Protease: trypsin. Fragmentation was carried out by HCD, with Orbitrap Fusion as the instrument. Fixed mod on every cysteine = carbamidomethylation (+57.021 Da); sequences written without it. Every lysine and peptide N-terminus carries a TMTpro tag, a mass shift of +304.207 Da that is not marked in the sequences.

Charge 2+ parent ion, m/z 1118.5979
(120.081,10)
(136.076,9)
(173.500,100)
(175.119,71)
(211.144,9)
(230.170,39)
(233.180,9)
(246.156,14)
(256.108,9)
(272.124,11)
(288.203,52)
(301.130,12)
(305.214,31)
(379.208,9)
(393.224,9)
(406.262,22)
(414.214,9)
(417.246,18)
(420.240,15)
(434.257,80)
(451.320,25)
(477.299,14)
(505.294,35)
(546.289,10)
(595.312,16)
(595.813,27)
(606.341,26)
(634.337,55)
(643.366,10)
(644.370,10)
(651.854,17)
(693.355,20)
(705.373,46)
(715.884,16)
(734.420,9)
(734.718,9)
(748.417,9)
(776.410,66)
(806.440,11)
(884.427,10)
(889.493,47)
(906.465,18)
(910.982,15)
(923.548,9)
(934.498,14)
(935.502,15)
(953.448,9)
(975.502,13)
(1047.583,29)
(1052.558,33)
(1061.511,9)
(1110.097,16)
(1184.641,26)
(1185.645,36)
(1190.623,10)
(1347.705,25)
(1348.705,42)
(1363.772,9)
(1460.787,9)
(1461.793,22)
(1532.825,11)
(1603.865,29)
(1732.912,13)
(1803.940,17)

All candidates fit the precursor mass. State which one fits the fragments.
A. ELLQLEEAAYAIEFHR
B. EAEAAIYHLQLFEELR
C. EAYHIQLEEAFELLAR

B, sequence EAEAAIYHLQLFEELR. The b and y ion matches total 2 for A, 21 for B and 6 for C.

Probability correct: 0.99
What each peak is: b1 434.257; y1 175.119; b5 776.410; b3 634.337; y2 288.203; b6 889.493; b4 705.373; y9 13C 1185.645; b2 505.294; b7 1052.558; tag ion 305.214; y8 1047.583; a3 606.341; y9 1184.641; y10 1347.705; a1 406.262; y5 693.355; y3 417.246; b9++ 651.854; b8++ 595.312; b10++ 715.884; y7 13C 935.502; y7 934.498; a2 477.299; internal-YH 301.130; y6 806.440; internal-AEA 272.124; y4 546.289; imm(F) 120.081; a5 748.417; imm(Y) 136.076; internal-IYH 414.214; y11 1460.787; internal-HLQ 379.208